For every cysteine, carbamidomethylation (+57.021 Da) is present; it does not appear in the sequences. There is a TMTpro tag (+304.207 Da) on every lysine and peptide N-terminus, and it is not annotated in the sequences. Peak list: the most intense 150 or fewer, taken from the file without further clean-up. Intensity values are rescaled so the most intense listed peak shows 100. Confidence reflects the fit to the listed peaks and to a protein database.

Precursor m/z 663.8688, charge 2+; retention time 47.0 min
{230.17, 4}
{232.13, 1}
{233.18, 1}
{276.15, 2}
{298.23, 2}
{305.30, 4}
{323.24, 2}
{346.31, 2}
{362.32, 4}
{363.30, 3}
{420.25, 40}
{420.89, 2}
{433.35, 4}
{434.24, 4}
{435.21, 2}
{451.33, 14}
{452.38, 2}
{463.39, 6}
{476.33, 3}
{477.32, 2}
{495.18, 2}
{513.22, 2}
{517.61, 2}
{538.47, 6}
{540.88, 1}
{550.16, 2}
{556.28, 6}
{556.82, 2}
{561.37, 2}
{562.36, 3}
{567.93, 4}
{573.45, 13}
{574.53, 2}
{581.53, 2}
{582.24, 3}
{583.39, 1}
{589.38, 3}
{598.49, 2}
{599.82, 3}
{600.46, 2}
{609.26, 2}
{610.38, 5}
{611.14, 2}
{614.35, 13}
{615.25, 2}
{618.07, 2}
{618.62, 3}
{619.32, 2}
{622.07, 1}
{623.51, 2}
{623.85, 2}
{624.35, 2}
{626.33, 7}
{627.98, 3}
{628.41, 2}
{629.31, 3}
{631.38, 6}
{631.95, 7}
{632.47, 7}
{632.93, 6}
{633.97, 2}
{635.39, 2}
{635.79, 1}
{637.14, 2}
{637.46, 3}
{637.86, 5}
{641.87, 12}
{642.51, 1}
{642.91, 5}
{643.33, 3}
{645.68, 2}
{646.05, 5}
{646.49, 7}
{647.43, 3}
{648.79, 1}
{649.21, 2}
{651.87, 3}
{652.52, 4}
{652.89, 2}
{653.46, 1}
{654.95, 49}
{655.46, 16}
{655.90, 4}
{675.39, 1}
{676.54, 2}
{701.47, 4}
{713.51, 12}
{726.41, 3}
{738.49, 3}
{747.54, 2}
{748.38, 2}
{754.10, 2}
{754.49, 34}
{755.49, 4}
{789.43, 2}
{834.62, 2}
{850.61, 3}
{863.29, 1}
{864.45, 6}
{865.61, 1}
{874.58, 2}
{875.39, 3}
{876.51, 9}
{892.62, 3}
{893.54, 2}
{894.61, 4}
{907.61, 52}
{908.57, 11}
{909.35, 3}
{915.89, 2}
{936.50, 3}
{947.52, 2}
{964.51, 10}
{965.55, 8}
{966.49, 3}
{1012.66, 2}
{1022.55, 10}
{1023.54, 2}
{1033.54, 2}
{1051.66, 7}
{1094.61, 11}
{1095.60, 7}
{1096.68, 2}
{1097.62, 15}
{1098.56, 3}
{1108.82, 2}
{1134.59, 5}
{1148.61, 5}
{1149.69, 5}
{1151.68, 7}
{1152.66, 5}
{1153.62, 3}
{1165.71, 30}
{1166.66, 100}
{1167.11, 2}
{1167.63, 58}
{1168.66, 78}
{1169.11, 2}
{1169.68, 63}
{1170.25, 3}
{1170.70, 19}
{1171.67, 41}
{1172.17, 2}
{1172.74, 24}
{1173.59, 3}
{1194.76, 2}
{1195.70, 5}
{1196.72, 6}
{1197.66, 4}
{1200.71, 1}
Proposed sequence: GTYQPLSTR (confidence 0.90)
Molecular formula: C52[13C]7H96N14[15N]2O18; Theoretical neutral mass: 1325.7264 Da; Backbone bonds with an ion: 7 of 8; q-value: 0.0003; Protein match: WD repeat-containing protein 46 (WDR46, O15213); Residues: 390-398; Protein's organism: Homo sapiens; Measured neutral mass: 1325.723 Da; Residues whose order the peaks leave open: T8-R9
Fragment matches:
276.15 y2
476.33 y4
573.45 y5
701.47 y6
864.45 y7
362.32 b1
463.39 b2
626.33 b3
754.49 b4
964.51 b6
1051.66 b7
1134.59 b8-H2O
598.49 a3
654.95 precursor-H2O²⁺
574.53 y5 13C
755.49 b4 13C
865.61 y7 13C

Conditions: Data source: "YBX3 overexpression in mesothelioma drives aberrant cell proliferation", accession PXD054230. Sample source (organism): Homo sapiens. Recorded for this sample: material: cultured cells; extract: OOPS interface (RNA-bound proteins); mixed conditions: mesothelioma patient-derived cell lines 7T, 8T, 13T and healthy primary control cells. Digest: trypsin. The fragmentation method was CID, and the measurements were made on Orbitrap Fusion Lumos. Fragment tolerance: 0.5 m/z.